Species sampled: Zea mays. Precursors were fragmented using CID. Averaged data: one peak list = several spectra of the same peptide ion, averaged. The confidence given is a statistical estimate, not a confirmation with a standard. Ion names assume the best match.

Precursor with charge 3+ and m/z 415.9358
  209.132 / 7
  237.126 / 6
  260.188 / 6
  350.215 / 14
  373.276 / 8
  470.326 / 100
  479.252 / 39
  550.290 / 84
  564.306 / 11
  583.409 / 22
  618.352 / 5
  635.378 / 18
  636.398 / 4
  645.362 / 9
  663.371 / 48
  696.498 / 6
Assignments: y2 +LK at 260.188, y3 +L at 373.276, y4 +P at 470.326, y5 +L at 583.409, y6 +L at 696.498, b2 +HV at 237.126, b3 +I at 350.215, b4 +E at 479.252, b5 +A at 550.290, b6 +L at 663.371, b6-18 at 645.362, a2 at 209.132, a6 at 635.378
Suggested sequence: HVIEALLPLLK
Probability correct: 99%
Chemical formula: C60H104N14O14
Order taken from the database: H1-V2, L10-K11